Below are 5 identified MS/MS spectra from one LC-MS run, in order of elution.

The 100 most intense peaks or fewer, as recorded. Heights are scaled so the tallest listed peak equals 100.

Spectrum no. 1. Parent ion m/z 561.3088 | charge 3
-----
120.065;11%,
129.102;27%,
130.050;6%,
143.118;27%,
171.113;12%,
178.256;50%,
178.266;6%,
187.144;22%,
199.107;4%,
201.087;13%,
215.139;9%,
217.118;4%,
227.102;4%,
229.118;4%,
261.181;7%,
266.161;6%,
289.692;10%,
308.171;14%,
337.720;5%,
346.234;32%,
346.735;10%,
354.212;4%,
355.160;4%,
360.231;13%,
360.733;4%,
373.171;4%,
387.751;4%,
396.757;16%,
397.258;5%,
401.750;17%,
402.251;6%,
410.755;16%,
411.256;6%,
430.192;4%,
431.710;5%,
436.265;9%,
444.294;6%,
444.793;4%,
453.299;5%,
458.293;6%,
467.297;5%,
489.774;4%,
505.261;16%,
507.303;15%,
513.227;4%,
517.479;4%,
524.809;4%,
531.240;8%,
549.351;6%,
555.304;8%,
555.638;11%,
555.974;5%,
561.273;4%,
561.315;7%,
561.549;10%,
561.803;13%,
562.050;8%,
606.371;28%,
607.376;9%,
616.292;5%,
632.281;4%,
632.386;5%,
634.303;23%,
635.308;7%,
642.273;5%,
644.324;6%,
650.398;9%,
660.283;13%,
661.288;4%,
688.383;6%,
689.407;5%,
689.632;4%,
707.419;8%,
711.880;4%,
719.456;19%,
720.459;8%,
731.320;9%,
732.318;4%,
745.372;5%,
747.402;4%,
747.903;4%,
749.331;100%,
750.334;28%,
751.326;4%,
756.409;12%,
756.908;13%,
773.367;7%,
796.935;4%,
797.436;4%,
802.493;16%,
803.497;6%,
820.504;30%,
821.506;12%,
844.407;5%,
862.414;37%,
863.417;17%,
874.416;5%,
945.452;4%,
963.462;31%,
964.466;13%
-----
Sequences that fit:
#1 AVHKAVLTIDEKGTEA - very high, 99%
Chemical formula: C73H124N20O25
Precursor mass error: -0.0 ppm
Measured neutral mass: 1680.905 Da
Order not shown by the fragments: A1-V2, K12-E15
Fragment ions:
m/z 143.118: a(2)
m/z 171.113: b(2)
m/z 187.144: LT-CO internal
m/z 201.087: y(2)-H2O
m/z 215.139: LT internal
m/z 229.118: ID internal
m/z 266.161: HK internal
m/z 308.171: b(3)
m/z 355.160: DEK-H2O internal
m/z 360.231: b(7)²⁺
m/z 360.733: b(7)²⁺ 13C
m/z 373.171: DEK internal
m/z 401.750: b(8)-H2O²⁺
m/z 402.251: b(8)-H2O²⁺ 13C
m/z 410.755: b(8)²⁺
m/z 411.256: b(8)²⁺ 13C
m/z 430.192: DEKG internal
m/z 431.710: y(8)²⁺
m/z 436.265: b(4)
m/z 458.293: b(9)-H2O²⁺
m/z 467.297: b(9)²⁺
m/z 505.261: y(5)
m/z 507.303: b(5)
m/z 524.809: b(10)²⁺
m/z 555.304: prec-H2O³⁺
m/z 555.638: prec-NH3³⁺
m/z 555.974: prec-NH3³⁺ 13C
m/z 606.371: b(6)
m/z 607.376: b(6) 13C
m/z 616.292: y(6)-H2O
m/z 634.303: y(6)
m/z 635.308: y(6) 13C
m/z 719.456: b(7)
m/z 720.459: b(7) 13C
m/z 731.320: y(7)-H2O
m/z 732.318: y(7)-H2O 13C
m/z 747.402: y(14)-H2O²⁺
m/z 747.903: y(14)-H2O²⁺ 13C
m/z 749.331: y(7)
m/z 750.334: y(7) 13C
m/z 756.409: y(14)²⁺
m/z 756.908: y(14)²⁺ 13C
m/z 796.935: b(15)²⁺
m/z 797.436: b(15)²⁺ 13C
m/z 802.493: b(8)-H2O
m/z 803.497: b(8)-H2O 13C
m/z 820.504: b(8)
m/z 821.506: b(8) 13C
m/z 844.407: y(8)-H2O
m/z 862.414: y(8)
m/z 863.417: y(8) 13C
m/z 945.452: y(9)-H2O
m/z 963.462: y(9)
m/z 964.466: y(9) 13C

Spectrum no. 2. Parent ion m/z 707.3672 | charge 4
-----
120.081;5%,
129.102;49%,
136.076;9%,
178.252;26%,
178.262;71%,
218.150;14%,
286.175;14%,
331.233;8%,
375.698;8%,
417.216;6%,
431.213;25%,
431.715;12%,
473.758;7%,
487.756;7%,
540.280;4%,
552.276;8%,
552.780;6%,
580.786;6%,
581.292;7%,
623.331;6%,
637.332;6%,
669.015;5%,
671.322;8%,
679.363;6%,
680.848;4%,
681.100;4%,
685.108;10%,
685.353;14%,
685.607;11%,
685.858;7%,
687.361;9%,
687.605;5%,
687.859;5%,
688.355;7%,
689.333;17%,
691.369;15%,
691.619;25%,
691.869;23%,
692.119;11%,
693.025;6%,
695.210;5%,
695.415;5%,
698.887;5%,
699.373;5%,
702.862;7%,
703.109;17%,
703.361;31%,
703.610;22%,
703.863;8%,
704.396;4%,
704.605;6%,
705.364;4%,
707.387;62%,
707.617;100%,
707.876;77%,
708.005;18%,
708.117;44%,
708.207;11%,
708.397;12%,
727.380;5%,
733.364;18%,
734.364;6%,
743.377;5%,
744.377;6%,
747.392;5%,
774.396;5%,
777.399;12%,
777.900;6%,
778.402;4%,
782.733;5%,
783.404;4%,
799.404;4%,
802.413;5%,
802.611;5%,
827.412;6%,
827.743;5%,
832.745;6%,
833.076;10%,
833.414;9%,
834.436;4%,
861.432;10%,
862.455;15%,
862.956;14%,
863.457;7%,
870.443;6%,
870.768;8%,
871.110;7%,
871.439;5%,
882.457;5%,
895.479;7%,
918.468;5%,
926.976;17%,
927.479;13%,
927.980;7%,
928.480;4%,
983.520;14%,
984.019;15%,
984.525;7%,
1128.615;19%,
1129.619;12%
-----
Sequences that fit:
#1 (pyro)-QEKLNHQLEGLTFQM(ox)KKNAEELKA - very high, 98%
Chemical formula: C123H200N34O40S
Precursor mass error: +0.5 ppm
Measured neutral mass: 2825.440 Da
Order not shown by the fragments: Q1-N5, T12-K17, N18-E21, K23-A24
Fragment ions:
m/z 120.081: imm(F)
m/z 218.150: y(2)
m/z 331.233: y(3)
m/z 431.213: b(7)²⁺
m/z 431.715: b(7)²⁺ 13C
m/z 487.756: b(8)²⁺
m/z 552.276: b(9)²⁺
m/z 552.780: b(9)²⁺ 13C
m/z 580.786: b(10)²⁺
m/z 581.292: b(10)²⁺ 13C
m/z 637.332: b(11)²⁺
m/z 691.369: prec-CH4SO⁴⁺
m/z 691.619: prec-CH4SO⁴⁺ 13C
m/z 691.869: prec-CH4SO⁴⁺ 13C2
m/z 692.119: prec-CH4SO⁴⁺ 13C3
m/z 702.862: prec-H2O⁴⁺
m/z 703.109: prec-NH3⁴⁺
m/z 703.361: prec-NH3⁴⁺ 13C
m/z 703.610: prec-NH3⁴⁺ 13C2
m/z 703.863: prec-NH3⁴⁺ 13C3
m/z 705.364: a(6)
m/z 733.364: b(6)
m/z 734.364: b(6) 13C
m/z 744.377: y(19)³⁺
m/z 774.396: y(7)
m/z 777.399: y(13)²⁺
m/z 777.900: y(13)²⁺ 13C
m/z 778.402: y(13)²⁺ 13C2
m/z 832.745: b(21)³⁺
m/z 833.076: b(21)³⁺ 13C
m/z 833.414: b(21)³⁺ 13C2
m/z 861.432: b(7)
m/z 862.455: y(15)²⁺
m/z 862.956: y(15)²⁺ 13C
m/z 863.457: y(15)²⁺ 13C2
m/z 870.443: b(22)³⁺
m/z 918.468: y(16)-NH3²⁺
m/z 926.976: y(16)²⁺
m/z 927.479: y(16)²⁺ 13C
m/z 927.980: y(16)²⁺ 13C2
m/z 928.480: y(16)²⁺ 13C3
m/z 983.520: y(17)²⁺
m/z 984.019: y(17)²⁺ 13C
m/z 984.525: y(17)²⁺ 13C2

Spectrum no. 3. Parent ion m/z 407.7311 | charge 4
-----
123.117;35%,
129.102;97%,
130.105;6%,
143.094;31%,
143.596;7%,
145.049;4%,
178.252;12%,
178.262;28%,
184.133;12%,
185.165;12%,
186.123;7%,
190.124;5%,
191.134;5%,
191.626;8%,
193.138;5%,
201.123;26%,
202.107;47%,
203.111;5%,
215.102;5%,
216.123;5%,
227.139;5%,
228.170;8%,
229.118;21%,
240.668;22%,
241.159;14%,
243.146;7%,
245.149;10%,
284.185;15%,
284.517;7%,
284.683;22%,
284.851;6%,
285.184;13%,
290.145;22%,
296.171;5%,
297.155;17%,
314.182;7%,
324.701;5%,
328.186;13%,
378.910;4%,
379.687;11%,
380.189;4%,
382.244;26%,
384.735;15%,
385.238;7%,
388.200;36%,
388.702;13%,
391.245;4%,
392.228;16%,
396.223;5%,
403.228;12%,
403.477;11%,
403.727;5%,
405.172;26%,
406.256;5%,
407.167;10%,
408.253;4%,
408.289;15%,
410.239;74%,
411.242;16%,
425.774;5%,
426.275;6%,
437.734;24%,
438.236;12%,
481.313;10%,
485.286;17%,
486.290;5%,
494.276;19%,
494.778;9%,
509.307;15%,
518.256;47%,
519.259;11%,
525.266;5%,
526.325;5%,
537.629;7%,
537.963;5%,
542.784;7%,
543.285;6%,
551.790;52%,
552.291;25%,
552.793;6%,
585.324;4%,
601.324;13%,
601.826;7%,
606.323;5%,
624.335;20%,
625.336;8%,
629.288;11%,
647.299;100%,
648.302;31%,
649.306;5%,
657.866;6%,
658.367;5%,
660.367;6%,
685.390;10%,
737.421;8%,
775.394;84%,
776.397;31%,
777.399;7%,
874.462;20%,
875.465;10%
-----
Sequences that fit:
#1 QGKIVDLVKELDRD - very high, 99%
Chemical formula: C70H122N20O24
Precursor mass error: +0.7 ppm
Measured neutral mass: 1626.895 Da
Order not shown by the fragments: Q1-K3, R13-D14
Fragment ions:
m/z 186.123: GK internal
m/z 201.123: DL-CO internal
m/z 215.102: VD internal
m/z 228.170: VK internal
m/z 229.118: DL internal
m/z 290.145: y(2)
m/z 296.171: b(3)-H2O
m/z 297.155: b(3)-NH3
m/z 314.182: b(3)
m/z 328.186: IVD internal
m/z 379.687: y(6)-NH3²⁺
m/z 380.189: y(6)-NH3²⁺ 13C
m/z 388.200: y(6)²⁺
m/z 388.702: y(6)²⁺ 13C
m/z 403.228: prec-H2O⁴⁺
m/z 403.477: prec-NH3⁴⁺
m/z 403.727: prec-NH3⁴⁺ 13C
m/z 405.172: y(3)
m/z 410.239: b(4)-NH3
m/z 411.242: b(4)-NH3 13C
m/z 437.734: y(7)²⁺
m/z 438.236: y(7)²⁺ 13C
m/z 494.276: y(8)²⁺
m/z 494.778: y(8)²⁺ 13C
m/z 509.307: b(5)-NH3
m/z 518.256: y(4)
m/z 519.259: y(4) 13C
m/z 542.784: y(9)-H2O²⁺
m/z 543.285: y(9)-H2O²⁺ 13C
m/z 551.790: y(9)²⁺
m/z 552.291: y(9)²⁺ 13C
m/z 552.793: y(9)²⁺ 13C2
m/z 601.324: y(10)²⁺
m/z 601.826: y(10)²⁺ 13C
m/z 624.335: b(6)-NH3
m/z 625.336: b(6)-NH3 13C
m/z 629.288: y(5)-H2O
m/z 647.299: y(5)
m/z 648.302: y(5) 13C
m/z 649.306: y(5) 13C2
m/z 657.866: y(11)²⁺
m/z 658.367: y(11)²⁺ 13C
m/z 737.421: b(7)-NH3
m/z 775.394: y(6)
m/z 776.397: y(6) 13C
m/z 777.399: y(6) 13C2
m/z 874.462: y(7)
m/z 875.465: y(7) 13C

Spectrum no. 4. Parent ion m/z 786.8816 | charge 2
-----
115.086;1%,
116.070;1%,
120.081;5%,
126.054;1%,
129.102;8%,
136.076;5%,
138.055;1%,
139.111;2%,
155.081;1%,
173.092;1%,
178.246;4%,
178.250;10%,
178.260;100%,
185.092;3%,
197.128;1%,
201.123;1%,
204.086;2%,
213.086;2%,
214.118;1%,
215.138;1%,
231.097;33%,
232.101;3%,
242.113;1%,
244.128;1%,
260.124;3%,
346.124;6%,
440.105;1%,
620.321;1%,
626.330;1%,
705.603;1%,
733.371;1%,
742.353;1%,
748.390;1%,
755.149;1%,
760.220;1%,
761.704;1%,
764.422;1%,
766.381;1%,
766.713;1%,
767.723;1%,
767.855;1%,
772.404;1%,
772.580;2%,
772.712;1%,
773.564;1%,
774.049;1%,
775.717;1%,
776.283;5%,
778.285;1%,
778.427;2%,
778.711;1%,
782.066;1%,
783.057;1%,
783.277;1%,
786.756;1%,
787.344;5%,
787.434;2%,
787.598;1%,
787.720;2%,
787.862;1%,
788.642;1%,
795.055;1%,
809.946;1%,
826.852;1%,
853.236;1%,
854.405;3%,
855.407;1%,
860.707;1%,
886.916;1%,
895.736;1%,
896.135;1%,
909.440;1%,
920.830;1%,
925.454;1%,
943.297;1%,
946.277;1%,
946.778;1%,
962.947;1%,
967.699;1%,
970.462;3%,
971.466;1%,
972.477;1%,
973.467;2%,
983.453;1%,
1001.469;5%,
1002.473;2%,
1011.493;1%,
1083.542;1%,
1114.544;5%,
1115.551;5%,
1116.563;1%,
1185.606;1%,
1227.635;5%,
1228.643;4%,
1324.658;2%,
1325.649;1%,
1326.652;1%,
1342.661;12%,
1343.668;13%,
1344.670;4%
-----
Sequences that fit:
#1 TGTLSQEHFLLDPD - high, 90%
Chemical formula: C69H105N17O25
Precursor mass error: +1.2 ppm
Measured neutral mass: 1571.749 Da
Order not shown by the fragments: T1-T3, L4-H8, P13-D14
Fragment ions:
m/z 120.081: imm(F)
m/z 213.086: y(2)-H2O
m/z 231.097: y(2)
m/z 232.101: y(2) 13C
m/z 242.113: b(3)-H2O
m/z 260.124: b(3)
m/z 346.124: y(3)
m/z 854.405: b(8)
m/z 855.407: b(8) 13C
m/z 973.467: a(9)
m/z 983.453: b(9)-H2O
m/z 1001.469: b(9)
m/z 1002.473: b(9) 13C
m/z 1114.544: b(10)
m/z 1115.551: b(10) 13C
m/z 1116.563: b(10) 13C2
m/z 1227.635: b(11)
m/z 1228.643: b(11) 13C
m/z 1324.658: b(12)-H2O
m/z 1342.661: b(12)
m/z 1343.668: b(12) 13C
m/z 1344.670: b(12) 13C2

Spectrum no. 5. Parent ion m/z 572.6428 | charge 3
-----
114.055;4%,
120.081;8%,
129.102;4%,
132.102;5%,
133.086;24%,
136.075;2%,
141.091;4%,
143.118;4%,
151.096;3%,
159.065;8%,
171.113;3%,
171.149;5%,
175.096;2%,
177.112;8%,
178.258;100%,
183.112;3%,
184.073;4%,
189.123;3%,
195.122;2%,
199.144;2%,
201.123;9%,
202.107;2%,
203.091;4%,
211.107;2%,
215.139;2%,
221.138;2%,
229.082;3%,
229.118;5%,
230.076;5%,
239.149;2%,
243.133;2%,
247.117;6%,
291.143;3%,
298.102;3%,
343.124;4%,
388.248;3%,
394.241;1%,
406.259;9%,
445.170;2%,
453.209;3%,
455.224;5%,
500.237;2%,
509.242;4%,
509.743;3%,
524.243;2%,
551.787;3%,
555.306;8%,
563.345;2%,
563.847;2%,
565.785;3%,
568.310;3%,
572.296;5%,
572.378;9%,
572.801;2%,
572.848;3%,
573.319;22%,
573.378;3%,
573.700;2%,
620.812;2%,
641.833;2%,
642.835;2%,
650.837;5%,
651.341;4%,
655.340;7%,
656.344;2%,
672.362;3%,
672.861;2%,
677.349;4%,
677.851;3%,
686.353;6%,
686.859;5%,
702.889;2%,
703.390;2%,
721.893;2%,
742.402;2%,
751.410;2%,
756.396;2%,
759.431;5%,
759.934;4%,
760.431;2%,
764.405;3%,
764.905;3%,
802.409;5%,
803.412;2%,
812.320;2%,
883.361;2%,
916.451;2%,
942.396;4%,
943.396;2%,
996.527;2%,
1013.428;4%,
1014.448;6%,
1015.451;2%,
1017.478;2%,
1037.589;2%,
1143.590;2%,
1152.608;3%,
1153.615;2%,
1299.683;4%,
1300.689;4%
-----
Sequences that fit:
#1 EVFDNKFHIIGAVGIG - high, 90%
Chemical formula: C80H122N20O22
Precursor mass error: +1.3 ppm
Measured neutral mass: 1714.907 Da
Order not shown by the fragments: E1-V2, F3-H8, I10-G11, V13-G14, I15-G16
Fragment ions:
m/z 120.081: imm(F)
m/z 171.113: y(2)-H2O
m/z 189.123: y(2)
m/z 201.123: a(2)
m/z 211.107: b(2)-H2O
m/z 229.118: b(2)
m/z 500.237: b(8)-H2O²⁺
m/z 509.242: b(8)²⁺
m/z 509.743: b(8)²⁺ 13C
m/z 565.785: b(9)²⁺
m/z 641.833: b(11)-H2O²⁺
m/z 650.837: b(11)²⁺
m/z 651.341: b(11)²⁺ 13C
m/z 677.349: b(12)-H2O²⁺
m/z 677.851: b(12)-H2O²⁺ 13C
m/z 686.353: b(12)²⁺
m/z 686.859: b(12)²⁺ 13C
m/z 764.405: b(14)²⁺
m/z 764.905: b(14)²⁺ 13C
m/z 1017.478: b(8)

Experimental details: The sample material stems from Homo sapiens. Sample details: material: brain tumor tissue; clinical group: medulloblastoma; extract: HLA class II immunoprecipitation (Tü39 and L243). Data were acquired on peptides that had not been treated with a protease. Instrument used: Orbitrap Fusion Lumos. Fragmentation used: HCD.